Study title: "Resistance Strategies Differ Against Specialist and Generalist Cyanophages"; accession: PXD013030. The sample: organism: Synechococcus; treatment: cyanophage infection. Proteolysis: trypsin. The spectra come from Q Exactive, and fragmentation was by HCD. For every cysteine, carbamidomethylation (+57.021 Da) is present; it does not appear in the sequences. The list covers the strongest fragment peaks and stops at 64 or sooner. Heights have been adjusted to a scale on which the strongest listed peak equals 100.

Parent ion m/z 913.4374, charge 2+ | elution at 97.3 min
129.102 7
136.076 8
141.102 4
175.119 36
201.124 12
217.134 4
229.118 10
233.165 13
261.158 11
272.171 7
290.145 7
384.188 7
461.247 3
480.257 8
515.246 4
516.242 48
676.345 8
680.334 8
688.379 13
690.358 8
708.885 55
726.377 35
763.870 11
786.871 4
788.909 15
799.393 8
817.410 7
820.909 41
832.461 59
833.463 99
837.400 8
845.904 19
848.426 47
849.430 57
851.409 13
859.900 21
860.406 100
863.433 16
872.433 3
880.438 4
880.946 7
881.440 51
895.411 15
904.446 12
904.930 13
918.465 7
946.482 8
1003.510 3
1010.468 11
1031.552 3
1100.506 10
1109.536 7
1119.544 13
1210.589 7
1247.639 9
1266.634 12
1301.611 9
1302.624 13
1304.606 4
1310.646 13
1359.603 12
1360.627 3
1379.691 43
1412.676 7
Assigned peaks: y1 at 175.12, y2 at 290.15, y4 at 516.24, y6 at 726.38, y7 at 863.43, y8 at 1010.47, y9 at 1109.54, y10 at 1210.59, y12 at 1412.68, y13++ at 763.87, y14++ at 799.39, b2 at 229.12, b5 at 515.25, b10 at 1100.51, b12 at 1310.65, y11-CH4SO at 1247.64, a2 at 201.12, parent-CH4SO++ at 881.44, parent-H2O++ at 904.45, parent-NH3++ at 904.93
Possible sequences:
- DIANTTTVM[Oxidation]HPIPEDR (0.99)
PTMs: oxidation on M9
Formula: C76H124N22O28S
Calculated mass: 1824.8676 Da
Explained intensity: 29%
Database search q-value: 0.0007
Precursor neutral mass: 1824.860 Da